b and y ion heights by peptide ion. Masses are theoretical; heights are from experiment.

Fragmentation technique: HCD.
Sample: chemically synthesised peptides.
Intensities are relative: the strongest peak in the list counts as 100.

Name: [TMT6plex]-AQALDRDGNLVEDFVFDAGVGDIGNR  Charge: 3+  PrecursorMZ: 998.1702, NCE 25
175.119 -- 6.00 "y1",
289.162 -- 1.00 "y2",
301.207 -- 6.00 "b1",
346.183 -- 5.00 "y3",
429.266 -- 3.00 "b2",
442.761 -- 3.00 "b6++",
459.267 -- 66.02 "y4",
500.275 -- 31.01 "b7++",
574.294 -- 3.00 "y5",
585.807 -- 4.00 "b9++",
610.307 -- 1.00 "y12++",
613.387 -- 2.00 "b4",
631.316 -- 12.00 "y6",
642.349 -- 7.00 "b10++",
691.883 -- 16.00 "b11++",
728.414 -- 18.01 "b5",
730.384 -- 5.00 "y7",
756.404 -- 22.00 "b12++",
787.406 -- 14.00 "y8",
813.918 -- 100.00 "b13++",
858.443 -- 62.01 "y9",
887.452 -- 28.00 "b14++",
936.986 -- 45.00 "b15++",
973.470 -- 15.00 "y10",
1010.521 -- 16.00 "b16++",
1068.034 -- 83.98 "b17++",
1103.552 -- 14.00 "b18++",
1120.538 -- 24.00 "y11",
1132.063 -- 8.00 "b19++",
1133.048 -- 21.00 "y21++",
1181.597 -- 11.00 "b20++",
1210.108 -- 2.00 "b21++",
1219.607 -- 11.00 "y12",
1247.104 -- 1.00 "y23++",
1267.622 -- 41.99 "b22++",
1282.622 -- 2.00 "y24++",
1324.164 -- 3.00 "b23++",
1346.652 -- 3.00 "y25++",
1366.675 -- 24.00 "y13",
1409.696 -- 5.00 "b25++",
1481.702 -- 5.00 "y14",
1610.745 -- 3.00 "y15",
1626.828 -- 1.00 "b13",
1709.813 -- 1.00 "y16",
1993.961 -- 1.00 "y19"

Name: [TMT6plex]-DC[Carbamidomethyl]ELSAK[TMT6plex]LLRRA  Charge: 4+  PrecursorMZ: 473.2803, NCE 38
201.632 -- 1.19 "y3++",
246.156 -- 11.90 "y2",
258.174 -- 2.38 "y4++",
314.716 -- 3.57 "y5++",
329.233 -- 4.76 "y6+++",
345.197 -- 53.56 "b1",
352.912 -- 4.76 "y7+++",
381.922 -- 7.14 "y8+++",
419.617 -- 57.13 "y9+++",
462.631 -- 3.57 "y10+++",
493.345 -- 8.33 "y6++",
505.228 -- 100.00 "b2",
515.975 -- 44.04 "y11+++",
528.864 -- 27.39 "y7++",
548.988 -- 15.48 "b10+++",
572.380 -- 28.56 "y8++",
628.425 -- 3.57 "y5",
628.922 -- 11.90 "y9++",
631.844 -- 5.95 "b7++",
634.270 -- 95.21 "b3",
688.386 -- 1.19 "b8++",
693.443 -- 3.57 "y10++",
744.928 -- 3.57 "b9++",
747.354 -- 9.52 "b4",
773.458 -- 3.57 "y11++",
834.386 -- 3.57 "b5",
905.424 -- 2.38 "b6"

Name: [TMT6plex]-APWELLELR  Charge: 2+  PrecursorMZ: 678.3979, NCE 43
175.119 -- 64.99 "y1",
288.203 -- 100.00 "y2",
301.207 -- 79.00 "b1",
398.260 -- 7.00 "b2",
417.246 -- 7.00 "y3",
530.330 -- 8.00 "y4",
584.339 -- 18.01 "b3",
643.414 -- 31.01 "y5",
713.382 -- 74.02 "b4",
772.456 -- 15.00 "y6",
826.466 -- 41.99 "b5",
939.550 -- 12.00 "b6",
958.536 -- 16.00 "y7",
1055.588 -- 68.99 "y8",
1068.593 -- 12.00 "b7"

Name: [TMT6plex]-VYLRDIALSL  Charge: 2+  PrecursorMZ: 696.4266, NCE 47
132.102 -- 23.19 "y1",
219.134 -- 34.79 "y2",
329.239 -- 69.58 "b1",
438.761 -- 100.00 "b5++",
492.302 -- 78.27 "b2",
495.303 -- 15.94 "b6++",
530.821 -- 11.60 "b7++",
587.363 -- 7.24 "b8++",
605.386 -- 43.48 "b3",
787.467 -- 14.49 "y7",
876.514 -- 11.60 "b5",
900.551 -- 5.80 "y8",
989.598 -- 10.14 "b6",
1063.615 -- 7.24 "y9"

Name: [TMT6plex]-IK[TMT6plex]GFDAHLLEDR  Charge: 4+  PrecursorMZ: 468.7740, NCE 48
175.119 -- 48.00 "y1",
290.146 -- 25.00 "y2",
343.254 -- 10.00 "b1",
350.760 -- 6.00 "b2++",
379.270 -- 11.00 "b3++",
391.711 -- 1.00 "y6++",
419.188 -- 8.00 "y3",
452.805 -- 8.00 "b4++",
510.318 -- 100.00 "b5++",
532.273 -- 20.00 "y4",
545.837 -- 6.00 "b6++",
645.357 -- 13.00 "y5",
1019.629 -- 2.00 "b5"

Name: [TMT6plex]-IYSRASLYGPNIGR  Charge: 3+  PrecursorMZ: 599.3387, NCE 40
175.119 -- 79.98 "y1",
232.140 -- 21.00 "y2",
278.664 -- 12.00 "y5++",
307.174 -- 4.00 "y6++",
343.254 -- 37.99 "b1",
345.224 -- 15.00 "y3",
375.229 -- 26.00 "b4++",
410.748 -- 3.00 "b5++",
445.248 -- 3.00 "y8++",
454.264 -- 12.00 "b6++",
459.267 -- 14.00 "y4",
506.318 -- 33.01 "b2",
510.806 -- 22.00 "b7++",
556.320 -- 39.99 "y5",
592.337 -- 27.00 "b8++",
602.333 -- 4.00 "y11++",
613.342 -- 100.00 "y6",
620.848 -- 91.02 "b9++",
645.849 -- 7.00 "y12++",
669.374 -- 13.00 "b10++",
726.396 -- 83.01 "b11++",
727.381 -- 39.99 "y13++",
776.405 -- 83.01 "y7",
782.938 -- 5.00 "b12++",
811.449 -- 21.00 "b13++",
889.489 -- 27.00 "y8",
907.520 -- 3.00 "b6",
976.521 -- 33.01 "y9",
1020.604 -- 5.00 "b7",
1047.558 -- 38.99 "y10",
1183.667 -- 3.00 "b8",
1240.689 -- 6.00 "b9",
1451.784 -- 4.00 "b11"